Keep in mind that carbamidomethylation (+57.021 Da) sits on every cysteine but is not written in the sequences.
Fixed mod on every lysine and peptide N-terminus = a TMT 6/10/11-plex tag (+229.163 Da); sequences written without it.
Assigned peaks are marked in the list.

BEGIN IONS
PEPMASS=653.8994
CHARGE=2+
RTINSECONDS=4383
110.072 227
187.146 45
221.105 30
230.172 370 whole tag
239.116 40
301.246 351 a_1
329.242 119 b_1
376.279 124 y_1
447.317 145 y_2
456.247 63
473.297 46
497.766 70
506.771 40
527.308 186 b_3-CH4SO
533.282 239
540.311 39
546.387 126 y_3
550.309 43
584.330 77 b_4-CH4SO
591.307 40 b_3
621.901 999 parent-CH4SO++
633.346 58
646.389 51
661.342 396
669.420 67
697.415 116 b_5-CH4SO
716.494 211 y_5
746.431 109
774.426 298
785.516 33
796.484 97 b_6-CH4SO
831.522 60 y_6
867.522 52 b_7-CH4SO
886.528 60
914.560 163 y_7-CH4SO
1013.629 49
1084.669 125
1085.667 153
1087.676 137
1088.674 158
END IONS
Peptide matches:
1. VM[Oxidation]DGIVAK: near certain, 99%
Error: +8.4 ppm | Explained intensity: 56% | Bonds covered: 6 of 7 | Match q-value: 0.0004 | From protein: Proton-translocating NADH-quinone oxidoreductase, chain L (Dhaf_3743, B8FRJ9) | Species: Desulfitobacterium hafniense | Neutral mass: 1305.784 Da | Order not shown by the fragments: G4-I5

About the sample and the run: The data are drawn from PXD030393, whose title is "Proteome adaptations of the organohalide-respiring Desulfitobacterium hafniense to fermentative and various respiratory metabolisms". The sample was taken from Desulfitobacterium hafniense DCB-2. Conditions of this sample: strain: DCB-2; material: cells; extract: OFF-Gel peptide fraction; fraction: 04. The digest was prepared with trypsin. MS instrument: Orbitrap Fusion Lumos | fragmentation: HCD.